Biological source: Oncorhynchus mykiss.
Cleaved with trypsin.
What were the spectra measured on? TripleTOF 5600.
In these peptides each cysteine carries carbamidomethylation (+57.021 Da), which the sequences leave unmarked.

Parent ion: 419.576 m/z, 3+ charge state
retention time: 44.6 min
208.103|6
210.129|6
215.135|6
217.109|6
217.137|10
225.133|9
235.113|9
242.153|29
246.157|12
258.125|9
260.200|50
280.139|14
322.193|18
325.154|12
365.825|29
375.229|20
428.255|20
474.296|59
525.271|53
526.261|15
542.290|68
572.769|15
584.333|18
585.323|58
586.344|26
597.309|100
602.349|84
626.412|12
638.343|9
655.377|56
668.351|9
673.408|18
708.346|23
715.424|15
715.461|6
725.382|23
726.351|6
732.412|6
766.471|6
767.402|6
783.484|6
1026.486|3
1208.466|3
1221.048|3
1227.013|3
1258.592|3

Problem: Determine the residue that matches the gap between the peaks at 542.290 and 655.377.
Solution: A residue mass of 113.084, that of leucine or isoleucine (L/I), matches the observed gap of 113.087.

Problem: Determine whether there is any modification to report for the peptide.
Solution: No modifications to list.

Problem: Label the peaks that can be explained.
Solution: y2 260.200; y3 375.229; y4 474.296; y5 602.349; y6 715.424; b4 428.255; b5 542.290; b6 655.377; y5-H2O 584.333; y5-NH3 585.323; b5-NH3 525.271; b6-NH3 638.343; LQ internal 242.153

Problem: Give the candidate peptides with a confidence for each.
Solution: KALDNLQVDLK 0.99

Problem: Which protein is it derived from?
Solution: Tetraspanin (CD63, Q64HX8), residues 135 to 145.

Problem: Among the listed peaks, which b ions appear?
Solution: b4, b5 and b6.

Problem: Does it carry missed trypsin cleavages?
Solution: 1 missed: after K1.

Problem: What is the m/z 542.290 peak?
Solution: m/z 542.290 represents b5, namely the first 5 residues (KALDN), charge 1+.